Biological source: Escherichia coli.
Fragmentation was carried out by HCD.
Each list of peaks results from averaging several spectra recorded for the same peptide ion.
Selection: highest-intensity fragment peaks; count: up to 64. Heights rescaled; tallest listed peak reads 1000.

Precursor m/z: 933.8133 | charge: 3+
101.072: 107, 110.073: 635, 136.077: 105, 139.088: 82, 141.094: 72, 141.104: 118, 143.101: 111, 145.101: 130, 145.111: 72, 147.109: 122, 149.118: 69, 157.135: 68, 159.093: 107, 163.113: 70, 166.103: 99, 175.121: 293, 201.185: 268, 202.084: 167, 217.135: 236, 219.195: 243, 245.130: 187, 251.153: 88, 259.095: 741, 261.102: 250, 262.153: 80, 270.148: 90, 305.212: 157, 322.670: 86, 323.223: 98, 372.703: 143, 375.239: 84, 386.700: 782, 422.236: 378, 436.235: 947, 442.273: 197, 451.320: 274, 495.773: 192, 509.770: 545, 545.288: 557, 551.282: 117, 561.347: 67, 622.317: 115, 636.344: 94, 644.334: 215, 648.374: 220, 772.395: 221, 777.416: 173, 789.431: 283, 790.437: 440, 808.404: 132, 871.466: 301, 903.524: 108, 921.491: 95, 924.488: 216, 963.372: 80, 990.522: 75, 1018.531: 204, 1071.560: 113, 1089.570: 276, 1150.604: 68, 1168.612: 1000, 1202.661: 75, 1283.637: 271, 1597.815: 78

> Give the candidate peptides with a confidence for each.
* [iTRAQ8plex]-HSDQVFAISNIDPFFESSVLSR | 0.99

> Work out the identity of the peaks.
175.12 (y1+), 262.15 (y2+), 375.24 (y3+), 561.35 (y5+), 648.37 (y6+), 777.42 (y7+), 924.49 (y8+), 1071.56 (y9+), 1168.61 (y10+), 1283.64 (y11+), 1597.82 (y14+), 442.27 (b1+), 644.33 (b3+), 322.67 (b3++), 772.40 (b4+), 386.70 (b4++), 871.47 (b5+), 436.24 (b5++), 1018.53 (b6+), 509.77 (b6++), 1089.57 (b7+), 545.29 (b7++), 1202.66 (b8+), 245.13 (y2-NH3+), 1150.60 (y10-H2O+), 636.34 (b9-H2O++), 202.08 (internal SN), 101.07 (Imm-Q), 110.07 (Imm-H), 305.21 (intact tag)

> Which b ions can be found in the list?
b1, b3, b4, b5, b6, b7 and b8.

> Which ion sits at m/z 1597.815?
It is y14+ at m/z 1597.815: the last 14 residues (SNIDPFFESSVLSR), charge 1+.

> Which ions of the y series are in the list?
y1, y2, y3, y5, y6, y7, y8, y9, y10, y11 and y14.